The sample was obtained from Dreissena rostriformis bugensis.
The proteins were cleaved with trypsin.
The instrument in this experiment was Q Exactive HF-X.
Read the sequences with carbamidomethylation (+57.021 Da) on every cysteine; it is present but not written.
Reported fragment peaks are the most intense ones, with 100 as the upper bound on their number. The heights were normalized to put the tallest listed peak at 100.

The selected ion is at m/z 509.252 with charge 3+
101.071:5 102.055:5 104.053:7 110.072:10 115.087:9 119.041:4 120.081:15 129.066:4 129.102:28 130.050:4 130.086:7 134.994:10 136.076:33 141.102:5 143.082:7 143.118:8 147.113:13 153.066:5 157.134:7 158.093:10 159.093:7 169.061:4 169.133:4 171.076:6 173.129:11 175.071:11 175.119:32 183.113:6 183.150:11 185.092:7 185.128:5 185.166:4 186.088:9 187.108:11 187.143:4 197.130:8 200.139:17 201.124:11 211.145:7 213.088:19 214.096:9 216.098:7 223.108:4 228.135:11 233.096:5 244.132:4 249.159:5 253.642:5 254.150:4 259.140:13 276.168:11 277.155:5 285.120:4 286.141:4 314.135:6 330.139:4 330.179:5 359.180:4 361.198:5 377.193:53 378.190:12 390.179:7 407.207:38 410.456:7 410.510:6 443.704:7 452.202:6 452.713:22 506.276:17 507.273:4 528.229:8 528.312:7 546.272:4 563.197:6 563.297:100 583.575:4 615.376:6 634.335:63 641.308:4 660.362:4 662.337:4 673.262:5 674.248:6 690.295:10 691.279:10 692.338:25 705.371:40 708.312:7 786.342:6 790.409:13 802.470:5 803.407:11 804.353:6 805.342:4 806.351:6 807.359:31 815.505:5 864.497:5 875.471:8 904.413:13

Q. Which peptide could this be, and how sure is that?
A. ANNTSYGLAAGVMTR
Confidence in the match: 0.99

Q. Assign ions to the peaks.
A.
104.053  immonium M
136.076  immonium Y
158.093  a2
169.061  b2-NH3
175.119  y1
186.088  b2
228.135  internal-AGV
253.642  y4++
259.140  y2-NH3
276.168  y2
330.139  internal-NNT
390.179  y3-NH3
407.207  y3
506.276  y4
546.272  y5-NH3
563.297  y5
634.335  y6
705.371  y7
804.353  b8-NH3
875.471  y9